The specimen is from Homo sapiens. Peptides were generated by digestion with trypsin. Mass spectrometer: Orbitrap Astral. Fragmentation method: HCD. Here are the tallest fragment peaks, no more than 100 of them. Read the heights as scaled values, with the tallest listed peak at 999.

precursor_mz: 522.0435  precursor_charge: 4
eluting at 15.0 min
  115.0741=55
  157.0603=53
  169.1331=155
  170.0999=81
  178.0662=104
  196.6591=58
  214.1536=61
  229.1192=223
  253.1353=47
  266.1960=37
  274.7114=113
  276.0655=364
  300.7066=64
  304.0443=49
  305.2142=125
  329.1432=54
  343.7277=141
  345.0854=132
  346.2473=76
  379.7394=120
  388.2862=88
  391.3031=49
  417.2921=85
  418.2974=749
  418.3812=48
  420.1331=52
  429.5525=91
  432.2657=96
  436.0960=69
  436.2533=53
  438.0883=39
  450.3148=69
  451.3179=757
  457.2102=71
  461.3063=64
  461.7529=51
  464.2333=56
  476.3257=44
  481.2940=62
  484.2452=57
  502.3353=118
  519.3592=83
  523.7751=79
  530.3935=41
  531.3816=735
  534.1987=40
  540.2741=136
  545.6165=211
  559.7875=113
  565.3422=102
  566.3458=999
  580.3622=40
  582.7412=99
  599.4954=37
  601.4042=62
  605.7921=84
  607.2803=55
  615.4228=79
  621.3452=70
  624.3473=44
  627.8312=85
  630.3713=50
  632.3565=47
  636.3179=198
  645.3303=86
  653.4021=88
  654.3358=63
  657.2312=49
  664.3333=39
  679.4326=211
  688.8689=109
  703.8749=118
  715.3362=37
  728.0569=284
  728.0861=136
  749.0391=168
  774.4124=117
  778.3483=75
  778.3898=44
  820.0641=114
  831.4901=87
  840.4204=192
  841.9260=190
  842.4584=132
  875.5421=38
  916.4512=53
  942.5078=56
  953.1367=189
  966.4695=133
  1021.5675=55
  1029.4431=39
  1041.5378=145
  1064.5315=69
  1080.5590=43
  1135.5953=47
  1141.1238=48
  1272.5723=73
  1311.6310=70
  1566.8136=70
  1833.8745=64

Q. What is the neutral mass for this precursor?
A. Using (m/z − 1.00728) × 4, the mass is 2084.145 Da.

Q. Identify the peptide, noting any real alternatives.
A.
1) [+304.2071]-LIC[+57.0215]C[+57.0215]DILDVLDK[+304.2071] [0.99]

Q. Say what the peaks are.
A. 305.2142 (tag ion), 418.2974 (b1), 436.0960 (internal C[+57.0215]C[+57.0215]D), 451.3179 (y1), 531.3816 (b2), 566.3458 (y2), 679.4326 (y3), 688.8689 (y9-18^2), 966.4695 (b5)

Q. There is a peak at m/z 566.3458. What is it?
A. m/z 566.3458 is y2: the last 2 residues (DK), charge 1+.

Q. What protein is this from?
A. 14-3-3 protein epsilon (YWHAE, P62258), residues 95 to 106.

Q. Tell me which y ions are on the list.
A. y1, y2 and y3.

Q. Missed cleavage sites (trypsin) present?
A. No site was missed.